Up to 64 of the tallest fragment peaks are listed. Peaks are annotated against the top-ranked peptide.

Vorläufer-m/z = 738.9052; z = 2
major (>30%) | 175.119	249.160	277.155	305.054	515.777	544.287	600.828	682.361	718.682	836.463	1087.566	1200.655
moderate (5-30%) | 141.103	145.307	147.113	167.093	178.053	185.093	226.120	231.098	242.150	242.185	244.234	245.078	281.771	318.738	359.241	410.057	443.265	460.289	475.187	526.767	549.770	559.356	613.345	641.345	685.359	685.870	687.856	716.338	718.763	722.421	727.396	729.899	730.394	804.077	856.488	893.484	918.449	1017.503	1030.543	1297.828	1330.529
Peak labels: y(1) 175.119, a(2) 249.160, b(2) 277.155, y(3) 359.241, y(4)-NH3 443.265, y(4) 460.289, y(8)++ 515.777, y(9)++ 544.287, y(5) 559.356, y(10)++ 600.828, a(5) 613.345, b(5) 641.345, y(11)++ 682.361, y(6) 722.421, parent-H2O++ 729.899, parent-NH3++ 730.394, y(7) 836.463, b(7) 918.449, y(8) 1030.543, y(9) 1087.566, y(10) 1200.655
Peptide call: LYLGH[Carbamidomethyl]NYVTAIR, probable, 90%
Mods: carbamidomethylation on H5; Monoisotopic mass: 1475.7885 Da; Error: +5.0 ppm; Backbone bonds with an ion: 10 of 11; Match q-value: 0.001; Measured neutral mass: 1475.796 Da; Order not shown by the fragments: A10-I11

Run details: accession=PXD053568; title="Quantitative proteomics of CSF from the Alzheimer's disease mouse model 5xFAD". The specimen is from Mus musculus. Recorded for this sample: material: cerebrospinal fluid. Peptides were generated by digestion with trypsin. Instrument = Q Exactive HF; fragmentation = HCD.